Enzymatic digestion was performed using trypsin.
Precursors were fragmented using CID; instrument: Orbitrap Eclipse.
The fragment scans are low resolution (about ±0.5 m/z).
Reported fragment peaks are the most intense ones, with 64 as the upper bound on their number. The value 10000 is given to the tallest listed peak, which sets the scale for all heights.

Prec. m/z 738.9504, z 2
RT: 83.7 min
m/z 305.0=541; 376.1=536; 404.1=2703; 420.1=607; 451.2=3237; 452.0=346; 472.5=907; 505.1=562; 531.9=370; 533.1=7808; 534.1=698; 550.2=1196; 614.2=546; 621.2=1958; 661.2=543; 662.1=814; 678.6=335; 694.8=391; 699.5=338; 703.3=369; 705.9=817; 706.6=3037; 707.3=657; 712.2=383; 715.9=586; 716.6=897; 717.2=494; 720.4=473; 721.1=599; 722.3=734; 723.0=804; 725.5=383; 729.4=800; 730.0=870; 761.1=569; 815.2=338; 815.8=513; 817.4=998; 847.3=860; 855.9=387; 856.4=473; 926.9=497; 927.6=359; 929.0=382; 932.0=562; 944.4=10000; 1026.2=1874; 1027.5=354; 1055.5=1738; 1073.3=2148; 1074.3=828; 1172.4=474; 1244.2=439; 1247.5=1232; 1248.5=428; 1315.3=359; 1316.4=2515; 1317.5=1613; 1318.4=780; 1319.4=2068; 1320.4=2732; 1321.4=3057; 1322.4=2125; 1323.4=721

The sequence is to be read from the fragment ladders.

For precursor m/z 738.9504 and charge 2+: neutral mass 1475.886 Da.

Series: y; read from: C-terminus; start: water plus a proton (19.018):
y1 451.2: +432.2 = K(+304.21)
y2 550.2: +99.0 = V
y3 621.2: +71.0 = A
y5 847.3: +226.1 = a gap consistent with E + P, or L/I + L/I
y6 944.4: +97.1 = P
y7 1073.3: +128.9 = E
Difference between MH+ and the last y ion: 403.6 = V with the terminal +304.21

Take a proton (1.007) as the start and read the b series from the N-terminus:
b1 404.1: +403.1 = V with the terminal +304.21
b2 533.1: +129.0 = E
b(n) 856.4: +323.3 = a gap consistent with H + W
(MH+ - H2O) less the final b ion: 602.5 = a gap that this step does not resolve

Result: [+304.2071]-VEP[226.1]AVK[+304.2071], incomplete where a mass is shown.

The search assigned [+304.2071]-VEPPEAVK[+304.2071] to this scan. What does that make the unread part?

226.1 = PE (calculated 226.095)
The whole peptide comes to 1475.884 Da, against 1475.886 measured.

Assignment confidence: 0.99
Marked peaks: {"a1": 376.1, "b1": 404.1, "y1": 451.2, "y1 M+1": 452.0, "y6²⁺": 472.5, "a2": 505.1, "b2": 533.1, "b2 M+1": 534.1, "y2": 550.2, "y3": 621.2, "precursor-H2O²⁺": 730.0, "y5": 847.3, "b5": 856.4, "y6": 944.4, "y7-H2O": 1055.5, "y7": 1073.3, "y7 M+1": 1074.3}